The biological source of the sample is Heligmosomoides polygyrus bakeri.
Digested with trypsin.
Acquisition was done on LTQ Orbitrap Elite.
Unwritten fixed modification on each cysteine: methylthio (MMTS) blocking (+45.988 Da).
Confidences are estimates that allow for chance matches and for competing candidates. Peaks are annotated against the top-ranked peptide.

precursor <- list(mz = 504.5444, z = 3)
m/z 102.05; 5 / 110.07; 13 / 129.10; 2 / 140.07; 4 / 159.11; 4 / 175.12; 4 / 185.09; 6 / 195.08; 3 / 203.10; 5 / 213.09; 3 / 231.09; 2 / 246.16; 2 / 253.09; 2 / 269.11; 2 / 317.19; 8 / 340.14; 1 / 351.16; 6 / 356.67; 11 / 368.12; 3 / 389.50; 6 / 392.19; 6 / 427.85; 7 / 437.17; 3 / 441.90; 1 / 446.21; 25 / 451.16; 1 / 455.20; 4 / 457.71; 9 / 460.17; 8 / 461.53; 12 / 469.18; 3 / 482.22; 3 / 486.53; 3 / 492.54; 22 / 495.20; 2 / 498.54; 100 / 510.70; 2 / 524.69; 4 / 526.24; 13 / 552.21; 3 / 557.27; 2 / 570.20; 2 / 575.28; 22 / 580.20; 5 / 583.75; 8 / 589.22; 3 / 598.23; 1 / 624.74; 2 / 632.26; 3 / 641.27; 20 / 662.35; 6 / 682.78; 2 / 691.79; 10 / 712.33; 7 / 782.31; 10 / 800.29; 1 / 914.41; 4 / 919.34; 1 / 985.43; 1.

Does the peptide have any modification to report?
No, none to report.

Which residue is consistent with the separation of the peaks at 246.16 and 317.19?
The step is 71.03; alanine (A) has residue mass 71.04 and matches it.

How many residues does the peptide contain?
The peptide is 13 residues long.

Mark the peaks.
a1 102.05, H immonium 110.07, y1 175.12, a2 203.10, b2-H2O 213.09, y2 246.16, DH internal 253.09, HM internal 269.11, y3 317.19, HMA internal 340.14, y6++ 356.67, DDH internal 368.12, y10+++ 389.50, y7++ 392.19, y8++ 457.71, b8-H2O++ 460.17, y12+++ 461.53, b8++ 469.18, precursor-H2O+++ 498.54, b9-H2O++ 524.69, y9++ 526.24, y5-H2O 557.27, y5 575.28, b5-H2O 580.20, y10++ 583.75, b10-H2O++ 589.22, b11-H2O++ 624.74, y11-H2O++ 632.26, y11++ 641.27, y12-H2O++ 682.78, y12++ 691.79, b7 800.29, y8 914.41, b8-H2O 919.34

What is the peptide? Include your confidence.
ETDDHMAHEEAAR (confidence 99%)